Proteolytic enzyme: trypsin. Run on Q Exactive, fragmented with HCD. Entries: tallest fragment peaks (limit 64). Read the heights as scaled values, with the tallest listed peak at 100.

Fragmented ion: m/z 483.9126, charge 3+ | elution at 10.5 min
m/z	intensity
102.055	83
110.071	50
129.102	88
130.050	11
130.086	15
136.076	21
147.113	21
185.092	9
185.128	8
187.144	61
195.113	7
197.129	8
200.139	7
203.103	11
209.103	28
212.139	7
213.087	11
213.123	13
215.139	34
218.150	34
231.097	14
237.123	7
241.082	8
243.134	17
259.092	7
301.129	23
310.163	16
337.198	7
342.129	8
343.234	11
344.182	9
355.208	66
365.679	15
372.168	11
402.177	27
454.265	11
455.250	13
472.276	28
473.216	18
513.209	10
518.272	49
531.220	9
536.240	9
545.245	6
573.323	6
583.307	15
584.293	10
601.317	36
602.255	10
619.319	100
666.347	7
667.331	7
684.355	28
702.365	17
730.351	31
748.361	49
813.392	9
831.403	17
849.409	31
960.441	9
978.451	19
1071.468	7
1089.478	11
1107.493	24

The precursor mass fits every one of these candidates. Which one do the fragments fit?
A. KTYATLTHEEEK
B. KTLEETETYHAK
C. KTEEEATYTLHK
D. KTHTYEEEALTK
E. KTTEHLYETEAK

Answer: B
How many b and y ions match? 2 for A, 15 for B, 1 for C, 3 for D and 2 for E.

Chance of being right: 0.99
Marked peaks:
102.055,immonium E
110.071,immonium H
129.102,y(1)-H2O
130.086,y(1)-NH3
136.076,immonium Y
147.113,y(1)
187.144,int. TL-CO
197.129,int. TL-H2O
200.139,y(2)-H2O
203.103,int. ET-CO
209.103,int. HA
212.139,b(2)-H2O
213.087,int. ET-H2O
213.123,b(2)-NH3
215.139,int. TL
218.150,y(2)
231.097,int. ET
241.082,int. EE-H2O
243.134,int. LE
259.092,int. EE
301.129,int. YH
310.163,y(5) 2+
337.198,y(3)-H2O
343.234,b(3)
344.182,int. TLE
355.208,y(3)
365.679,y(6)-H2O 2+
372.168,int. YHA
402.177,int. TYH
454.265,b(4)-H2O
455.250,b(4)-NH3
472.276,b(4)
473.216,int. TYHA
518.272,y(4)
531.220,int. ETYH
545.245,y(9)-H2O 2+
573.323,a(5)
583.307,b(5)-H2O
584.293,b(5)-NH3
601.317,b(5)
619.319,y(5)
684.355,b(6)-H2O
702.365,b(6)
730.351,y(6)-H2O
748.361,y(6)
813.392,b(7)-H2O
831.403,b(7)
849.409,y(7)
960.441,y(8)-H2O
978.451,y(8)
1089.478,y(9)-H2O
1107.493,y(9)